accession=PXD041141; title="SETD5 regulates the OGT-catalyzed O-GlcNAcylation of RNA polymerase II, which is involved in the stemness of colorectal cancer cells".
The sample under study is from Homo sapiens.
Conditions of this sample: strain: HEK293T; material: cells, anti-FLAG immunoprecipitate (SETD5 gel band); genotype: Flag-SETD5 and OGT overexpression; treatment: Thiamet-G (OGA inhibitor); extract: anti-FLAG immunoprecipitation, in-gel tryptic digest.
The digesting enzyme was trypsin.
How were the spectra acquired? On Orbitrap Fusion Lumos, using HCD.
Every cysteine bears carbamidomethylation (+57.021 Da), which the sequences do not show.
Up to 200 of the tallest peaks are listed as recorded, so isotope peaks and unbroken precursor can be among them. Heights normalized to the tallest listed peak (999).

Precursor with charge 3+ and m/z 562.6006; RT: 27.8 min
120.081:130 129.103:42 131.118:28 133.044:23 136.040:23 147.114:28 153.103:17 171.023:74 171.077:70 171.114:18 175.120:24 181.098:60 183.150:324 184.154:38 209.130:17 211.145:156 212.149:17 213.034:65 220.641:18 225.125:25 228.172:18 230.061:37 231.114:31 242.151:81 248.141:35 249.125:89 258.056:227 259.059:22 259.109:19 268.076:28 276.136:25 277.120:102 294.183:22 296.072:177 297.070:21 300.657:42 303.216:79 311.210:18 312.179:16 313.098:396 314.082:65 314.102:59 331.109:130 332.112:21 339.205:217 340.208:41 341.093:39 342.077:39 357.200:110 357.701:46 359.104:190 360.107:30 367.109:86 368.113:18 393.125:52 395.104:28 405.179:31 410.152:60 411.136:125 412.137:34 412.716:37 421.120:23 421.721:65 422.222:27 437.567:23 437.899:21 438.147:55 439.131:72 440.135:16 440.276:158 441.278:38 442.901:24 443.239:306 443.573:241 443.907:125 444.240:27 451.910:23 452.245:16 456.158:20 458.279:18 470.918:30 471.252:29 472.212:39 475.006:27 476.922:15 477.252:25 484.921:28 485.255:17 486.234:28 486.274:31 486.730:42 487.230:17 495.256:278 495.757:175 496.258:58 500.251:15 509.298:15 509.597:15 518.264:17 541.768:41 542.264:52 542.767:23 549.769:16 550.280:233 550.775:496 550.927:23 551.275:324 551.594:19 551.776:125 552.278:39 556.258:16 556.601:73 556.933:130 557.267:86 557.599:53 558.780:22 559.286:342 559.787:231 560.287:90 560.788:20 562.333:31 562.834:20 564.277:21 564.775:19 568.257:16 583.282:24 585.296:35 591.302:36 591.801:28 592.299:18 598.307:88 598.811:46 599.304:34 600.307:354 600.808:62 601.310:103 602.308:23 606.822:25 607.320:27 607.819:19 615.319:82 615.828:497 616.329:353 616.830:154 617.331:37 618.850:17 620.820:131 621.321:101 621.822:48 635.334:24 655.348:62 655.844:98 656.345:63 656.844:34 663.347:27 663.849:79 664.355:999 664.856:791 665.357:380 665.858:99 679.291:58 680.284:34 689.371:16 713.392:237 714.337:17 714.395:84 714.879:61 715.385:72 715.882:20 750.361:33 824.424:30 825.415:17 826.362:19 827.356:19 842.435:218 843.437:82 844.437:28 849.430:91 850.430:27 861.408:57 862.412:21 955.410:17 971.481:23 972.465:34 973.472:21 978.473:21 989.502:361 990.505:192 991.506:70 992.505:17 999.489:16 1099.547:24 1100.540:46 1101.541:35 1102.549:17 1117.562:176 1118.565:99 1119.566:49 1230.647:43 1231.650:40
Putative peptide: CN(-17.03)TPLQFELCHRK
Posterior probability: 0.90
Molecular formula: C72H112N22O21S2; Monoisotopic mass: 1684.7814 Da; Error: -0.8 ppm; Intensity explained: 78%; Precursor neutral mass: 1684.780 Da
Fragment assignments: 120.081: imm F, 129.103: y1-H2O, 133.044: a1, 147.114: y1, 183.150: int PL-CO, 184.154: int PL-CO iso1, 211.145: int PL, 212.149: int PL iso1, 220.641: y3(2+), 230.061: a2, 242.151: int LQ, 248.141: int QF-CO, 249.125: int FE-CO, 258.056: b2, 259.059: b2 iso1, 259.109: int FE-H2O, 276.136: int QF, 277.120: int FE, 300.657: y4(2+), 303.216: y2, 331.109: a3, 332.112: a3 iso1, 339.205: int PLQ, 340.208: int PLQ iso1, 341.093: b3-H2O, 342.077: b3-NH3, 357.200: y5(2+), 357.701: y5(2+) iso1, 359.104: b3, 360.107: b3 iso1, 405.179: int QFE, 412.716: y6-H2O(2+), 421.721: y6(2+), 422.222: y6(2+) iso1, 438.147: b4-H2O, 439.131: b4-NH3, 440.135: b4-NH3 iso1, 440.276: y3, 441.278: y3 iso1, 443.239: y10(3+), 443.573: y10(3+) iso1, 443.907: y10(3+) iso2, 444.240: y10(3+) iso3, 456.158: b4, 476.922: y11(3+), 477.252: y11(3+) iso1, 486.274: int PLQF, 495.256: y7(2+), 495.757: y7(2+) iso1, 496.258: y7(2+) iso2, 518.264: int LQFE, 550.280: y8-H2O(2+), 550.775: y8-NH3(2+), 551.275: y8-NH3(2+) iso1, 551.776: y8-NH3(2+) iso2, 552.278: y8-NH3(2+) iso3, 556.601: prec-H2O(3+), 556.933: prec-NH3(3+), 557.267: prec-NH3(3+) iso1, 557.599: prec-NH3(3+) iso2, 559.286: y8(2+), 559.787: y8(2+) iso1, 560.287: y8(2+) iso2, 560.788: y8(2+) iso3, 583.282: y4-NH3, 600.307: y4, 601.310: y4 iso1, 602.308: y4 iso2, 606.822: y9-H2O(2+), 607.320: y9-NH3(2+), 607.819: y9-NH3(2+) iso1, 615.319: int PLQFE, 615.828: y9(2+), 616.329: y9(2+) iso1, 616.830: y9(2+) iso2, 617.331: y9(2+) iso3, 655.348: y10-H2O(2+), 655.844: y10-NH3(2+), 656.345: y10-NH3(2+) iso1, 656.844: y10-NH3(2+) iso2, 664.355: y10(2+), 664.856: y10(2+) iso1, 665.357: y10(2+) iso2, 665.858: y10(2+) iso3, 679.291: b6-H2O, 713.392: y5, 714.395: y5 iso1, 714.879: y11(2+), 715.385: y11(2+) iso1, 715.882: y11(2+) iso2, 824.424: y6-H2O, 825.415: y6-NH3, 826.362: b7-H2O, 842.435: y6, 843.437: y6 iso1, 844.437: y6 iso2, 955.410: b8-H2O, 989.502: y7, 990.505: y7 iso1, 991.506: y7 iso2, 992.505: y7 iso3, 1099.547: y8-H2O, 1100.540: y8-NH3, 1101.541: y8-NH3 iso1, 1102.549: y8-NH3 iso2, 1117.562: y8, 1118.565: y8 iso1, 1119.566: y8 iso2, 1230.647: y9, 1231.650: y9 iso1